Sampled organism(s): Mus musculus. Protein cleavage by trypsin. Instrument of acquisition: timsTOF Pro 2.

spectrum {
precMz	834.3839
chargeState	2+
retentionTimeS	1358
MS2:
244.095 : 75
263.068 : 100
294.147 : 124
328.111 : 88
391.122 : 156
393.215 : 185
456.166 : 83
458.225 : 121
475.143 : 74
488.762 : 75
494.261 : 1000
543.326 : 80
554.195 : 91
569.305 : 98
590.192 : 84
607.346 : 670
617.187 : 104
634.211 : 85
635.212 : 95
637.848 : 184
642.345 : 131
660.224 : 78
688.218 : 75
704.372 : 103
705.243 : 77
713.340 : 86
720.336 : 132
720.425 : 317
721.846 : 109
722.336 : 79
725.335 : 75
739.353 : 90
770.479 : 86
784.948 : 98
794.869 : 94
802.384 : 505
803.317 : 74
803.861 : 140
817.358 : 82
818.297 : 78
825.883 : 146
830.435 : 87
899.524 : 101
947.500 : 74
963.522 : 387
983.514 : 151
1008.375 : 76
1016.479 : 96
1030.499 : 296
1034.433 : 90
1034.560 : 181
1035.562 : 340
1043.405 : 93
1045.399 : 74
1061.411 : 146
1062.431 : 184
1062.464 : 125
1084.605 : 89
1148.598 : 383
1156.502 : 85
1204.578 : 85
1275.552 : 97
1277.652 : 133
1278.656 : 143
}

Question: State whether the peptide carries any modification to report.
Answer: Yes, as follows: oxidation on M4 and oxidation on M14.

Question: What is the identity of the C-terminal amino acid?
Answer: Lysine (K)

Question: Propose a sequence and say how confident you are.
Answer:
1) AGDM(ox)ENAENILTVM(ox)K (confidence 99%)

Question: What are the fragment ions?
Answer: y4 at 494.261, y5 at 607.346, prec-CH4SO^2+ at 802.384, y8 at 963.522, y10 at 1148.598, y6 at 720.425, y3 at 393.215, y9 at 1034.560, b4 at 391.122, prec-NH3^2+ at 825.883, b10 at 1061.411, y11 13C at 1278.656, y11 at 1277.652, y2 at 294.147, b6-NH3 at 617.187, int(DM(ox)) at 263.068, b12 at 1275.552, b10-H2O at 1043.405, y7-CH4SO at 770.479, b6 at 634.211, b11-H2O at 1156.502, b7 at 705.243, b3 at 244.095, b7-NH3 at 688.218

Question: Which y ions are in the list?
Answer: y2, y3, y4, y5, y6, y8, y9, y10 and y11.

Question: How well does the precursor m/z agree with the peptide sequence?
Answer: By calculation the m/z is 834.3844, which means an error of -0.6 ppm.